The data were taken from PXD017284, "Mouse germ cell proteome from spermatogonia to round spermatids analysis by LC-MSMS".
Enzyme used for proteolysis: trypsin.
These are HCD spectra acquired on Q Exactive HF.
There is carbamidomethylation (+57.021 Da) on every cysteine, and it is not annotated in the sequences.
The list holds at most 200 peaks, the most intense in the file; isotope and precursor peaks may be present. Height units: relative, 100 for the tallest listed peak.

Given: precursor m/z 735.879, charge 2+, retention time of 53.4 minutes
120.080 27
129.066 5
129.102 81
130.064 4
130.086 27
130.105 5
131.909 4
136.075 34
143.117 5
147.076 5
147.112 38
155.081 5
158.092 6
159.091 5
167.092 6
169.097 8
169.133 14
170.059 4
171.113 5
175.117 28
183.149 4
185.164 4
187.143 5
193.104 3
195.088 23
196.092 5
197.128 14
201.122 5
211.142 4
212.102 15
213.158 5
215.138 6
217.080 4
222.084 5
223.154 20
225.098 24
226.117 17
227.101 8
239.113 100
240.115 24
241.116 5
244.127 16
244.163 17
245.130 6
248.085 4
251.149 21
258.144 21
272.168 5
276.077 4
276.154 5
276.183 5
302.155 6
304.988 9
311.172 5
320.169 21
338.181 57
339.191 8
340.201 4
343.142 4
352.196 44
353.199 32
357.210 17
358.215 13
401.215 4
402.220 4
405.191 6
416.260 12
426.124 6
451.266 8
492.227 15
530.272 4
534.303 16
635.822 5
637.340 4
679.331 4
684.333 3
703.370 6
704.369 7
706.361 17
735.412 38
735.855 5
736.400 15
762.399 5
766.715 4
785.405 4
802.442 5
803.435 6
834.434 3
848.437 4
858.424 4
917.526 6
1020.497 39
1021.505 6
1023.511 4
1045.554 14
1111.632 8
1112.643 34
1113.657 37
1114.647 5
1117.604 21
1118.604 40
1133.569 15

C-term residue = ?
Lysine (K).

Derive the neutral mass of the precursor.
The expression (m/z − 1.00728) × 2 evaluates to 1469.743 Da.

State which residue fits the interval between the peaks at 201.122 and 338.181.
Delta = 137.059; match: histidine (H) (residue mass 137.059).

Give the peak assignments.
129.102 is y(1)-H2O; 130.086 is y(1)-NH3; 130.105 is y(1)-H2O isotope; 147.112 is y(1); 159.091 is Imm-W; 201.122 is b(2); 258.144 is y(2)-H2O; 276.154 is y(2); 320.169 is b(3)-H2O; 338.181 is b(3); 405.191 is y(3); 451.266 is b(4); 492.227 is y(4); 635.822 is y(10)++; 637.340 is b(5); 679.331 is y(11)++; 706.361 is y(6); 834.434 is y(7); 848.437 is b(7)-H2O; 1020.497 is y(8); 1021.505 is y(8) isotope; 1133.569 is y(9)

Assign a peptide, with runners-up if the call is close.
ISHLWQTLSEEK
Match confidence: 99%
Also possible: none found

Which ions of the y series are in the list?
y1, y2, y3, y4, y6, y7, y8, y9, y10 and y11.

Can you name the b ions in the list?
b2, b3, b4 and b5.